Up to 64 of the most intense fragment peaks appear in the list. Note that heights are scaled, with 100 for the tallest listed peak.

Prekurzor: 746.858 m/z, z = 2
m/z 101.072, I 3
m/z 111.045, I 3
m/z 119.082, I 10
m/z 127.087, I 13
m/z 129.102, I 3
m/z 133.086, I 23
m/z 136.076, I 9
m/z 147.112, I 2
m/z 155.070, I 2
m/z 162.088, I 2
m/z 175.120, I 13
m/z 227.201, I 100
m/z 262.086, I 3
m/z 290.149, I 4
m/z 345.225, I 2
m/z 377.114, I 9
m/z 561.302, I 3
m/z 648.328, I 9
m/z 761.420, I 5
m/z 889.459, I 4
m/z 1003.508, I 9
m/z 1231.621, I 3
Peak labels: y1 (175.120), y5 (561.302), y6 (648.328), y7 (761.420), y8 (889.459), y9 (1003.508), y11 (1231.621), b2 (262.086), b3 (377.114), immonium Q (101.072)
Suggested sequence: TC[+57.0215]DLNQLSSGIER
Estimated confidence: 99%
Mods: carbamidomethylation on C2; Elemental formula: C59H101N19O24S; Monoisotopic mass: 1491.6988 Da; Bonds covered: 8 of 12; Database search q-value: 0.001; Protein match: Complement C3 (C3, A0A8C0NYP3); Residues: 1465-1477; Protein's organism: Canis lupus

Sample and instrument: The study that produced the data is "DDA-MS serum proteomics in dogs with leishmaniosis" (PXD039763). The sample analysed here came from Canis lupus familiaris. Sample conditions: material: serum; extract: SCX elution 100 mM NH4HCO3. The digestion used trypsin. Which instrument? Q Exactive.